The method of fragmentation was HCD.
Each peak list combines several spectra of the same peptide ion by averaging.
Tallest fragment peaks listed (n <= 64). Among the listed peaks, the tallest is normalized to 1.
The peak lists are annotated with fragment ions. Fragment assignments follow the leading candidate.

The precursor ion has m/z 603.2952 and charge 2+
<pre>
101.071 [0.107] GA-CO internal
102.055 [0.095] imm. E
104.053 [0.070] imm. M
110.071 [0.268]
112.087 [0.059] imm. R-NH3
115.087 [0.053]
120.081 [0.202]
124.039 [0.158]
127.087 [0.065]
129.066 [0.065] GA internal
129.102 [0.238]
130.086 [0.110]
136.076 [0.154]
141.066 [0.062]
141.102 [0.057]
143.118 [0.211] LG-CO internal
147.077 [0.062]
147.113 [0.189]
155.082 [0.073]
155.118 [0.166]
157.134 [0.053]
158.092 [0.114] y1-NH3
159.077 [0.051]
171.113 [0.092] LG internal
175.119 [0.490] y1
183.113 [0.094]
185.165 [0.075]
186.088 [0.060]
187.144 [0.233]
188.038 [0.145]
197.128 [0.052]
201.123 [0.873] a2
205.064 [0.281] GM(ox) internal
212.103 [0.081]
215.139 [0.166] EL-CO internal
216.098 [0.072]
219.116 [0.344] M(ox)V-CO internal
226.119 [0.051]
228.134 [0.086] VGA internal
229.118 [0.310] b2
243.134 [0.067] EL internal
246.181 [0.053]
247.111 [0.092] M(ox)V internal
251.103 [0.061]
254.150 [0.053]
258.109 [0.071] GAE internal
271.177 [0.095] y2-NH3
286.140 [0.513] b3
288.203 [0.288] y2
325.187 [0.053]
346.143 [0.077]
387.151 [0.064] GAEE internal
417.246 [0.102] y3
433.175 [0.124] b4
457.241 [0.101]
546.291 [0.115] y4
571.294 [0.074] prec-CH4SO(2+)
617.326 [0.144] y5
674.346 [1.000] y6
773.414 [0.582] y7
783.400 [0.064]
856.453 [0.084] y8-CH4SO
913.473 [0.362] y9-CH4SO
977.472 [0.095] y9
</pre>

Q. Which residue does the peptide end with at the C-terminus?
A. Arginine, i.e. R.

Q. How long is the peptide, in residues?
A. 11 residues long.

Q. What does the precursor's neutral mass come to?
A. 1204.576 Da, where the mass equals 2 times (m/z − 1.00728).

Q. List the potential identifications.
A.
1. DLGM(ox)VGAEELR	high

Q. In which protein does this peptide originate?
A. Bifunctional purine biosynthesis protein PurH (purH, P15639), residues 392 to 402.

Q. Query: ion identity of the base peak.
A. The peak at m/z 674.346 is assigned to y6, which represents the last 6 residues (GAEELR), charge 1+.

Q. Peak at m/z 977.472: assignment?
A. The annotation at m/z 977.472 is y9, which stands for the last 9 residues (GMVGAEELR), charge 1+.